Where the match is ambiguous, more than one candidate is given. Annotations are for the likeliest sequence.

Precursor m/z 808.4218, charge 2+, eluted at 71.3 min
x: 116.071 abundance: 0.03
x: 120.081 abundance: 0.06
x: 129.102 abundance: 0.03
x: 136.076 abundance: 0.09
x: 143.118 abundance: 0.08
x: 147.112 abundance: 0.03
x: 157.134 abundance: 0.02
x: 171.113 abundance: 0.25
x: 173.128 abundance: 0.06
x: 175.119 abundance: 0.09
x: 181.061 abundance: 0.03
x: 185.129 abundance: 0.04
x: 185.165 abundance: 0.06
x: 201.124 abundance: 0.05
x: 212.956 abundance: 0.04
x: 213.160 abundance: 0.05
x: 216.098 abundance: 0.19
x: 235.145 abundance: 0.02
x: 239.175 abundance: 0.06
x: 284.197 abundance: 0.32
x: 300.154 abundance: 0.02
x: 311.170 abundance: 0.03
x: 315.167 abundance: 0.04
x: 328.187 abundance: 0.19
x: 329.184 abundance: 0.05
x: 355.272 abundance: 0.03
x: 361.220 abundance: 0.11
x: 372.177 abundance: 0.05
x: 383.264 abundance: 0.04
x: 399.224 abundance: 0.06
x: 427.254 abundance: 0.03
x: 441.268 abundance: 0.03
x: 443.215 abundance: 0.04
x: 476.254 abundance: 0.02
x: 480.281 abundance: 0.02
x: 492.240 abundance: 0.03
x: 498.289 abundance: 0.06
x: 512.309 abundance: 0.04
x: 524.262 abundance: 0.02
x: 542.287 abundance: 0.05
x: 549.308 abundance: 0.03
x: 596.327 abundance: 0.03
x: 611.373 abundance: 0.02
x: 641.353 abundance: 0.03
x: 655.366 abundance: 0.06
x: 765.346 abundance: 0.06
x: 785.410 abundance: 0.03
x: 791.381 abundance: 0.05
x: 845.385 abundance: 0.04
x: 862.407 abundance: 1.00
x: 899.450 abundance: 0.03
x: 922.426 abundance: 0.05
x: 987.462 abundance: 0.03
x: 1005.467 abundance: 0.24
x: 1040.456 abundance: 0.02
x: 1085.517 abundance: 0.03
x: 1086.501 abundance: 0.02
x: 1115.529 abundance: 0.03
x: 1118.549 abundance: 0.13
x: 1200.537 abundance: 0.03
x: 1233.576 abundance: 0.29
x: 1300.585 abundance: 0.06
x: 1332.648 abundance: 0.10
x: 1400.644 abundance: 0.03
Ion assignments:
ion	m/z
y1 +R	175.119
y3 +SV	361.220
y7	765.346
y8 +P	862.407
y9 +E[Methyl]	1005.467
y10 +L	1118.549
y11 +D	1233.576
y12 +V	1332.648
b2 +AV	171.113
b3 +L	284.197
b4 +V	383.264
b5 +D	498.289
b6 +L	611.373
y8-NH3	845.385
y9-H2O	987.462
b5-H2O	480.281
a2	143.118
a4	355.272
internal VL-CO	185.165
internal VL	213.160
internal LVD	328.187
internal DLE[Methyl]	372.177
internal VLVD	427.254
internal LVDL	441.268
Peptide call: AVLVDLE[Methyl]PGTMDSVR (0.90)
Mods: methylation on E7
Chemical formula: C69H118N18O24S
Monoisotopic mass: 1614.8287 Da
Precursor error: +0.2 ppm
Share of listed intensity explained: 66%
Bond coverage: 9 of 14
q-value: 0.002
Neutral mass: 1614.829 Da

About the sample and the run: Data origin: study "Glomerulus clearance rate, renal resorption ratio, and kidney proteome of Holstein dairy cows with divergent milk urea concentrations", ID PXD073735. This sample is of Bos taurus origin. Sample conditions: strain: German Holstein; material: kidney cortex and medulla; medium: total mixed ration, 15% crude protein. Protease: trypsin. The mass spectrometer was Q Exactive HF.